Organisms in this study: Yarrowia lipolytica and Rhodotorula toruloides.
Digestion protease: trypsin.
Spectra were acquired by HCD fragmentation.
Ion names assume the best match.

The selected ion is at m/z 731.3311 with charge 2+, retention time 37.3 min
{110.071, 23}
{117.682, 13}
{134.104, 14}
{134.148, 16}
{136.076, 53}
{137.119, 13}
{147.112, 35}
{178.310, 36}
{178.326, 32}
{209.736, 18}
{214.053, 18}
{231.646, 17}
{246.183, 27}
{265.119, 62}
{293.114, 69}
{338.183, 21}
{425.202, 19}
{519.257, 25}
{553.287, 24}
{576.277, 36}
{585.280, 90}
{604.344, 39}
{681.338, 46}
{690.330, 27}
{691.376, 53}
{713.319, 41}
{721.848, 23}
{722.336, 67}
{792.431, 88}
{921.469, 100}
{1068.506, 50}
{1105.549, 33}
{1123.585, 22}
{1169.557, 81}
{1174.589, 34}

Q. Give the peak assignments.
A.
* 147.112 = y1 +K
* 246.183 = y2 +V
* 604.344 = y6
* 691.376 = y7 +S
* 792.431 = y8 +T
* 921.469 = y9 +E
* 1068.506 = y10 +M[Oxidation]
* 1169.557 = y11 +T
* 585.280 = y11++
* 293.114 = b2 +YE
* 1105.549 = y11-CH4SO
* 576.277 = y11-H2O++
* 265.119 = a2
* 722.336 = parent-H2O++
* 136.076 = imm(Y)

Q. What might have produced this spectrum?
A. YETM[Oxidation]ETSGGPFVK
ID confidence: high